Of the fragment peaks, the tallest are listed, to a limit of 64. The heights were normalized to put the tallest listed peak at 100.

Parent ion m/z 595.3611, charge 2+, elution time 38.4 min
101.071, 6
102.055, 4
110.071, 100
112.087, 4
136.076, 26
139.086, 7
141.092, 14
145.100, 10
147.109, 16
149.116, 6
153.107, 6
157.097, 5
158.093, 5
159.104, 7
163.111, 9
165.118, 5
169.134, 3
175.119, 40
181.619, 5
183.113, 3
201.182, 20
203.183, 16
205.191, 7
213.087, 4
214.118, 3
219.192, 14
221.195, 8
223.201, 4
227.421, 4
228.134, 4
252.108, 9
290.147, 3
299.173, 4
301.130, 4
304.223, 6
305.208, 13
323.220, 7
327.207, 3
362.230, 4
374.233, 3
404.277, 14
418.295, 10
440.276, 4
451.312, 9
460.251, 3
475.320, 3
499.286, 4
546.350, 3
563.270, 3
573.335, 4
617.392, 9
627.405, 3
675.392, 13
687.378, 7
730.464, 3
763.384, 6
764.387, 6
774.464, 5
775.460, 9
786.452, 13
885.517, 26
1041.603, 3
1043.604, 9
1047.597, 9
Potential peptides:
1) [+304.2054]-VVNLAVDR (confident, 99%)
Elemental formula: C45[13C]7H92N15[15N]O15 | Calculated mass: 1188.7133 Da | Mass error: -4.8 ppm | Matched intensity: 17% | Observed mass: 1188.708 Da
Assigned peaks:
mz,ion
112.087,Imm-R-NH3
158.093,y1-NH3
175.119,y1
290.147,y2
404.277,b1
460.251,y4
573.335,y5
617.392,b3
687.378,y6
786.452,y7

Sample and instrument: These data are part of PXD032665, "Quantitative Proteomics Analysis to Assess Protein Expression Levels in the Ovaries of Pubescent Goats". Organism of origin: Capra hircus. Conditions of this sample: strain: Anhui white goat; material: ovary; itraq mix: prepubertal and pubertal ovaries. The peptides result from digestion with trypsin. What were the spectra measured on? Q Exactive HF.